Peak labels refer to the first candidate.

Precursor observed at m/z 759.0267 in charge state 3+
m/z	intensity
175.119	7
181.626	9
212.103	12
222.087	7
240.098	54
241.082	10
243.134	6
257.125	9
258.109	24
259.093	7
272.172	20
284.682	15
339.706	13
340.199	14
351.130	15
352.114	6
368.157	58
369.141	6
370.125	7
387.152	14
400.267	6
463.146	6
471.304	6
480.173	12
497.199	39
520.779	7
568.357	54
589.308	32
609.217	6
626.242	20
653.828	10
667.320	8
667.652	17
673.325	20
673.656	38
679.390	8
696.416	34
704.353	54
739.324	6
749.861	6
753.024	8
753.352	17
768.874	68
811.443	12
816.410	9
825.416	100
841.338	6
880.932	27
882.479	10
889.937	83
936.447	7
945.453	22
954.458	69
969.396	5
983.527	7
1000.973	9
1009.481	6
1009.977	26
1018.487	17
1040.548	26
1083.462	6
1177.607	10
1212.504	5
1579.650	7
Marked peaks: [(175.119, "y1+"), (212.103, "a2+"), (222.087, "b2-H2O+"), (240.098, "b2+"), (241.082, "int(EE-H2O)"), (243.134, "int(EL)"), (257.125, "int(QQ)"), (258.109, "int(QE)"), (259.093, "int(EE)"), (272.172, "y2+"), (284.682, "y5++"), (340.199, "y6-NH3++"), (351.130, "b3-NH3+"), (368.157, "b3+"), (369.141, "int(QEE-H2O)"), (387.152, "int(QEE)"), (400.267, "y3+"), (471.304, "y4+"), (480.173, "b4-NH3+"), (497.199, "b4+"), (520.779, "y10++"), (568.357, "y5+"), (589.308, "y11++"), (609.217, "b5-NH3+"), (626.242, "b5+"), (653.828, "y12++"), (679.390, "y6-NH3+"), (696.416, "y6+"), (704.353, "y13++"), (739.324, "b6+"), (753.024, "p-H2O+++"), (753.352, "p-NH3+++"), (768.874, "y14++"), (811.443, "y7+"), (816.410, "y15-H2O++"), (825.416, "y15++"), (880.932, "y16-H2O++"), (882.479, "y8+"), (889.937, "y16++"), (945.453, "y17-H2O++"), (954.458, "y17++"), (983.527, "y9+"), (1009.481, "y18-H2O++"), (1009.977, "y18-NH3++"), (1018.487, "y18++"), (1040.548, "y10+"), (1177.607, "y11+"), (1579.650, "b14+")]
Likeliest peptide: (pyro)-QQQEELETEHGTADQPAKPR
ID confidence: high, 99%
Modifications: cyclisation to pyroglutamate on the N-terminus
Formula: C94H147N29O37
Monoisotopic mass: 2274.0513 Da
Precursor error: +3.1 ppm
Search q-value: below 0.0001

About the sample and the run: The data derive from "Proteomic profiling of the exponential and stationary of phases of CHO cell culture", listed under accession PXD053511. Sample species: Cricetulus griseus. Sample conditions: strain: CHO-K1GS (non-antibody producing); material: cell pellet; medium: CD FortiCHO with 4 mM L-glutamine; treatment: cycloheximide before harvest; dose: 100 µg/ml for 5 min; time: 96 h (exponential phase). For digestion, trypsin was used. MS2 spectra: HCD, acquired on Orbitrap Eclipse.